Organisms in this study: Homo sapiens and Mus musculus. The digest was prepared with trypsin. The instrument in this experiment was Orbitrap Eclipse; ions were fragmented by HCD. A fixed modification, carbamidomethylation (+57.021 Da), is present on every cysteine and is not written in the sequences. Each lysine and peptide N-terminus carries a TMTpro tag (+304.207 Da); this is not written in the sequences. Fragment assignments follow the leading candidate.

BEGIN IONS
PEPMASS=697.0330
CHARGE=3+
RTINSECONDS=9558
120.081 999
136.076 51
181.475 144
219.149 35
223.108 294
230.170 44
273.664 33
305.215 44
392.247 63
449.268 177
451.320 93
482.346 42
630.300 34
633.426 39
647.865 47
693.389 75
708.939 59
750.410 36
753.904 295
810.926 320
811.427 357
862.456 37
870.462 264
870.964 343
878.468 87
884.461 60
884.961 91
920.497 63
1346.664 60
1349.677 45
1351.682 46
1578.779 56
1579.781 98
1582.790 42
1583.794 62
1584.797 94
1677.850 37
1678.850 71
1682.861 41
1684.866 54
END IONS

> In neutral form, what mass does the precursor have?
It is 2088.077 Da, since (m/z − 1.00728) × 3 gives that value.

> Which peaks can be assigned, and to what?
Imm-F at 120.081 | y_2 at 223.108 | tag ion at 305.215 | b_1 at 392.247 | b_2 at 449.268 | b_9(2+) at 647.865 | b_4 at 693.389 | b_5 at 750.410 | b_11(2+) at 753.904 | b_12(2+) at 810.926 | b_12(2+) isotope at 811.427 | b_6 at 878.468 | b_13(2+) at 884.461 | b_13(2+) isotope at 884.961

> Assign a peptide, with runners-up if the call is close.
  SGPFGQIFRPDNFVFG - almost certain

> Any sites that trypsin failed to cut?
Missed cleavages: none.

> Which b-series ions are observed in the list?
b1, b2, b4, b5, b6, b9, b11, b12 and b13.